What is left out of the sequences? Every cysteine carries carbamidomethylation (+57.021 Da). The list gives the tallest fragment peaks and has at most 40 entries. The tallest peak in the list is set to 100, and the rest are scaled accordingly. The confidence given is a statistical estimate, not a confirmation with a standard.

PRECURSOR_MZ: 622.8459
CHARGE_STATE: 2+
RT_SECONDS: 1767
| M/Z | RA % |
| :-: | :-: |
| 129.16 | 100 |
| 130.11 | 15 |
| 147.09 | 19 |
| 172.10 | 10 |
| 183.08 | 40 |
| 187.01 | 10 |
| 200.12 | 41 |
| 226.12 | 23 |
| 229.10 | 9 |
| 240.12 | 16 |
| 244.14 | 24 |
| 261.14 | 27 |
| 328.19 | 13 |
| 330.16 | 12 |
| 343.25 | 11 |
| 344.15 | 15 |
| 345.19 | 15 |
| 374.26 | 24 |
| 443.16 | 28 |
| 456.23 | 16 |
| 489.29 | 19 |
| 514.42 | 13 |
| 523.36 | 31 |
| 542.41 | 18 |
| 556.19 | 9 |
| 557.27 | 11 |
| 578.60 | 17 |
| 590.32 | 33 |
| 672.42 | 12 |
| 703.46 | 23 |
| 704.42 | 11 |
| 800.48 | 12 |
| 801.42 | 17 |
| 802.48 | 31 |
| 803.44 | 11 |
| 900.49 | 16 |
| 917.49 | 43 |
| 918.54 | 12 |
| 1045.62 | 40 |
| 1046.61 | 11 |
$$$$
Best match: AQKDVLTDLNK
Certainty: 0.99
Chemical formula: C53H93N15O19 | Bond coverage: 9 of 10 | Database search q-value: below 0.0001 | Protein match: Elongation factor G (fusA, A4ZHU4) | Location: 2-12 | Neutral mass: 1243.677 Da | Order not shown by the fragments: A1-Q2
Peak labels:
129.16 → y1-H2O
147.09 → y1
172.10 → a2
183.08 → b2-NH3
200.12 → b2
244.14 → y2-NH3
261.14 → y2
328.19 → b3
343.25 → y6-H2O++
374.26 → y3
443.16 → b4
489.29 → y4
523.36 → y9++
542.41 → b5
590.32 → y5
703.46 → y6
704.42 → y6 isotope
802.48 → y7
803.44 → y7 isotope
900.49 → y8-NH3
917.49 → y8
918.54 → y8 isotope
1045.62 → y9
1046.61 → y9 isotope

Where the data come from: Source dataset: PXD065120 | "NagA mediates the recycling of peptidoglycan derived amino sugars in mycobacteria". The sample comes from Mycolicibacterium smegmatis. Conditions of this sample: material: whole cells; medium: Middlebrook 7H9; time: mid-exponential phase (OD600 0.8); genotype: nagA deletion mutant. enzyme=trypsin. Acquisition instrument: Orbitrap Fusion. Fragment m/z values are accurate only to about 0.5.